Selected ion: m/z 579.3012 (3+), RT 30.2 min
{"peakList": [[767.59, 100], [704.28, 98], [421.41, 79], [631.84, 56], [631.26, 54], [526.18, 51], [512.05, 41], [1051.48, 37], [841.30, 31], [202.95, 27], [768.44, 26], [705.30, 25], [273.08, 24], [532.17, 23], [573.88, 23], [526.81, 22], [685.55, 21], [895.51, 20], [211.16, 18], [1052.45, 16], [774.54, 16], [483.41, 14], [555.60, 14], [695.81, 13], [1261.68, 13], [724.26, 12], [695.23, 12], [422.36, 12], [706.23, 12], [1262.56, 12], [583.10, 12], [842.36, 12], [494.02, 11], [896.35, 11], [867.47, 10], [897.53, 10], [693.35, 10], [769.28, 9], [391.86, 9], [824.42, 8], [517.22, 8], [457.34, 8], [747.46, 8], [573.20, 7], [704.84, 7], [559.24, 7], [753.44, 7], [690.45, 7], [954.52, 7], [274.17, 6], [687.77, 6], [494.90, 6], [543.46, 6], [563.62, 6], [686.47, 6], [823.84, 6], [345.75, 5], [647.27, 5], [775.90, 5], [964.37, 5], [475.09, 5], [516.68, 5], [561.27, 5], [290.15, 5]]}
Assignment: AMSGKPLPIHGDGSNVR
Estimated confidence: confident, 99%
Also possible: -
Formula: C73H122N24O23S
Mass error: -1.0 ppm
Share of listed intensity explained: 53%
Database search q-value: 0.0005
Neutral mass: 1734.882 Da
Cleavage: one end was not made by the enzyme
Order taken from the database: K5-P6, G13-R17
Matched peaks: 767.59 [y15(2+)]; 704.28 [y7]; 631.26 [y12(2+) or b13(2+)]; 526.18 [y10(2+)]; 512.05 [y15(3+)]; 1051.48 [y10]; 841.30 [y8]; 202.95 [b2]; 532.17 [y5]; 895.51 [b9]; 1052.45 [y10+i]; 555.60 [y16(3+)]; 695.81 [y13(2+)]; 1261.68 [y12 or b13]; 724.26 [y14(2+)]; 583.10 [y11(2+)]; 842.36 [y8+i]; 896.35 [b9+i]; 391.86 [b8(2+)]; 457.34 [y4-H2O or b5-H2O]; 954.52 [y9]; 823.84 [y16-H2O(2+)]; 647.27 [y6]; 516.68 [b10(2+)]; 290.15 [b3]

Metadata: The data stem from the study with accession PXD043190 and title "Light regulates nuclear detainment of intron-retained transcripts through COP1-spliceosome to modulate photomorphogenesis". Organism: Arabidopsis thaliana. Experimental condition: genotype: DCS5 overexpression (YFP tag); treatment: immunoprecipitation bait DCS5 (YFP tag). Digestion: trypsin. MS/MS on Orbitrap Fusion, fragmentation by HCD. Fragment m/z values are accurate only to about 0.5.